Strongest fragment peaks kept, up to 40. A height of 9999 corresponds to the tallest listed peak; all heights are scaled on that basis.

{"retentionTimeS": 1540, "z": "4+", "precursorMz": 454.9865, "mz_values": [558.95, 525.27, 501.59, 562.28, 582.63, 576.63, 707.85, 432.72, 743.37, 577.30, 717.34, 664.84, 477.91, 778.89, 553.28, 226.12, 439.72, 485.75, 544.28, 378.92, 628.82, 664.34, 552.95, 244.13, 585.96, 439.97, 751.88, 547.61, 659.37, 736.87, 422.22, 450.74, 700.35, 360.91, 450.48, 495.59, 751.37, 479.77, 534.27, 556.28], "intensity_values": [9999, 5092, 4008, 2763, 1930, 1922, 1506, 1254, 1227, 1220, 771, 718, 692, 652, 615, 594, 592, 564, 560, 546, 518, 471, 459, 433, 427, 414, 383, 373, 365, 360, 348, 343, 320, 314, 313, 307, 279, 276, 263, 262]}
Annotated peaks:
- 717.34: y7+
- 485.75: y9++
- 477.91: y13+++
- 751.88: y14++
- 501.59: y14+++
- 525.27: y15+++
- 558.95: y16+++
- 582.63: y17+++
- 244.13: b3+
- 628.82: y11-NH3++
- 664.34: y12-NH3++
- 707.85: y13-NH3++
- 743.37: y14-NH3++
- 778.89: y15-NH3++
- 226.12: b3-H2O+
- 450.48: p-H2O++++
- 450.74: p-H2O++++ isotope
- 664.84: y12-NH3++ isotope
Shortlist:
1) AATAASAFRPRPGGAMER (very likely, 90%)
Mods: none
Elemental formula: C76H125N27O23S
Explained intensity: 68%
Cleavages seen: 7 of 17
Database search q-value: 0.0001
Organism: Chaetomium thermophilum
Residues the ladder does not order: S6-R9, P10-R11, P12-R18

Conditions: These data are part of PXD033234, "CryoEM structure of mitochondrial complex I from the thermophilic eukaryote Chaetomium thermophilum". Sample: Thermochaetoides thermophila. Sample details: material: purified mitochondrial complex I. The digest was prepared with trypsin. Instrument: Orbitrap Fusion Lumos, HCD.